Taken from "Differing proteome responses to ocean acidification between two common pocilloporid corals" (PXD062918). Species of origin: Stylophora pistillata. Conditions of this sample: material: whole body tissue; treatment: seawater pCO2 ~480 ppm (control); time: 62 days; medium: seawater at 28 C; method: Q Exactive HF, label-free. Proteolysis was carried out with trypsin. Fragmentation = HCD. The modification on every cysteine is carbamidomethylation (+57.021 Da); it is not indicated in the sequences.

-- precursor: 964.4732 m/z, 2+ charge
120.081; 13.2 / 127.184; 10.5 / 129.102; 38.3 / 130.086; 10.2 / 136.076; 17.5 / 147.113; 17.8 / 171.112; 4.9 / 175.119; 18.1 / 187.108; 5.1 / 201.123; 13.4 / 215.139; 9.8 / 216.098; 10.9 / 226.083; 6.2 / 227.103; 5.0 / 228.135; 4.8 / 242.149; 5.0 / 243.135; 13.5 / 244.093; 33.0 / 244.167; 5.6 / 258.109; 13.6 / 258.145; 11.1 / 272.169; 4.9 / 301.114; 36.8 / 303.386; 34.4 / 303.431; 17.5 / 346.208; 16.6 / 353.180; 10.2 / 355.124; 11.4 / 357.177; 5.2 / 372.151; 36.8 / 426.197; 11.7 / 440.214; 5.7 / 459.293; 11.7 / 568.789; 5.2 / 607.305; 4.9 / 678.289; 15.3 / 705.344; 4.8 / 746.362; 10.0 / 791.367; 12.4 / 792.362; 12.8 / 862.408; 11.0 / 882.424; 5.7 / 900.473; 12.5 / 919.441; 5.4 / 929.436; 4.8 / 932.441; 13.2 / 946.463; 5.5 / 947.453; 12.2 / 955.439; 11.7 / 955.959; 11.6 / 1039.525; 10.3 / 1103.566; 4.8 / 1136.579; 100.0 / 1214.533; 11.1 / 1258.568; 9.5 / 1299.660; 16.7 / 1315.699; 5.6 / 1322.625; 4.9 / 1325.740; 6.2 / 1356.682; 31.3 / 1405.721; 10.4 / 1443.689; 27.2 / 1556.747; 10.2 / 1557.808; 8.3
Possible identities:
1. NEGALSGYPGSCYLLAQK - 90%
Modifications: only the fixed ones
Elemental formula: C84H130N22O28S
Calculated mass: 1926.9146 Da
Mass error: +9.0 ppm
Share of listed intensity explained: 59%
Backbone bonds with an ion: 11 of 17
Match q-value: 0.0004
Fragment annotation:
1136.579 y10
129.102 y1-H2O
301.114 b3
372.151 b4
244.093 b2
1356.682 y12
1443.689 y13
147.113 y1
136.076 Y immonium
1299.660 y11
346.208 y3
678.289 int PGSCYL
258.109 int EGA
201.123 int LS
792.362 b8
459.293 y4
955.959 p-NH3++
355.124 b4-NH3
258.145 y2-NH3
216.098 a2
1039.525 y9
130.086 y1-NH3
226.083 b2-H2O
568.789 y10++
242.149 int GAL